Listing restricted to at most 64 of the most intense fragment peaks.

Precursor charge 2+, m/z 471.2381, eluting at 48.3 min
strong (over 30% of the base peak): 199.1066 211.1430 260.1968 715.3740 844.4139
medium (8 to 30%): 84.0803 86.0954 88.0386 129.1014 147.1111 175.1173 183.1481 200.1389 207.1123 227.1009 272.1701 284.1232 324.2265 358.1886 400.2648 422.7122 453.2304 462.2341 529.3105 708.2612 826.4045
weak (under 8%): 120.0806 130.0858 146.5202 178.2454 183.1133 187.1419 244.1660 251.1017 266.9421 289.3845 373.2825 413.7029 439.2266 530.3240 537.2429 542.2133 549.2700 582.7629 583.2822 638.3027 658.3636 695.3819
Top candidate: [Acetyl]-PSGGTDIPR - 90%
Calculated mass: 940.4614 Da; Precursor error: +0.3 ppm; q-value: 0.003; Observed mass: 940.462 Da; Residues whose order the peaks leave open: P1-S2, G4-I7
Assigned peaks:
| m/z | ion |
|---|---|
| 86.0954 | immonium L/I |
| 88.0386 | immonium D |
| 175.1173 | y1 |
| 199.1066 | a2 |
| 227.1009 | b2 |
| 272.1701 | y2 |
| 284.1232 | b3 |
| 358.1886 | y7++ |
| 462.2341 | precursor-H2O++ |
| 715.3740 | y7 |

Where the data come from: Experimental condition: organism: Saccharomyces cerevisiae. The protease used was trypsin. The peptide ions were fragmented by HCD.